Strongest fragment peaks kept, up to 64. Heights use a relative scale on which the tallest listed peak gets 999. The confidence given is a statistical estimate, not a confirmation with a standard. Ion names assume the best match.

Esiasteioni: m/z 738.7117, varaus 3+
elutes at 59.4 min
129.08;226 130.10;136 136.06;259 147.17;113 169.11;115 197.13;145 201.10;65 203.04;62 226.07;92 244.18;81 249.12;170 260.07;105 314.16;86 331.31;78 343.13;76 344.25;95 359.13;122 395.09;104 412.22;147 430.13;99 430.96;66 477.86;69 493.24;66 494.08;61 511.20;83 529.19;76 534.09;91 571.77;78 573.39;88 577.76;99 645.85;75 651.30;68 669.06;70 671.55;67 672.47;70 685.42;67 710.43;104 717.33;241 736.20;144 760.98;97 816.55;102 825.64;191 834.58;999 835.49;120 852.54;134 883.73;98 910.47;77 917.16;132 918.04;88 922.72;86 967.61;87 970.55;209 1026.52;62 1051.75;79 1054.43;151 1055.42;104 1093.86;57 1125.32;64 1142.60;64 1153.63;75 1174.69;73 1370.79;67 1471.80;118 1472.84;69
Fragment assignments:
* 129.08 = y1-H2O
* 147.17 = y1
* 260.07 = b3
* 430.13 = b5-H2O
* 529.19 = b6-H2O
* 571.77 = b12-H2O²⁺
* 577.76 = y10²⁺
* 736.20 = y13²⁺
* 825.64 = y15-H2O²⁺
* 834.58 = y15²⁺
* 852.54 = y7
* 967.61 = y8
* 1142.60 = b12-H2O
* 1153.63 = y10
* 1370.79 = y12
* 1471.80 = y13
* 1472.84 = y13 13C
Possible sequences: {"SGDSTVPVTNCVSDISHLVRK": "almost certain"}
Modified residues: none | Share of listed intensity explained: 37% | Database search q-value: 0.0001 | Neutral mass: 2213.113 Da | Residues the ladder does not order: S1-D3, S4-V6, P7-V8, N10-C11, V12-S13, I15-R20

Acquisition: The material is from Xenopus laevis. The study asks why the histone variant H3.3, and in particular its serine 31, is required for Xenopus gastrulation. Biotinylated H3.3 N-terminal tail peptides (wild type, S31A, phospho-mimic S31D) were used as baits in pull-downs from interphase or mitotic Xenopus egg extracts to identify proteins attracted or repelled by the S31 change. Experimental condition: material: egg extract; extract: biotinylated H3.3 N-terminal tail peptide pull-down, streptavidin beads. The protease here was trypsin. Peptides were fragmented with HCD and the spectra were recorded on Orbitrap Fusion. Fragment m/z values are accurate only to about 0.5.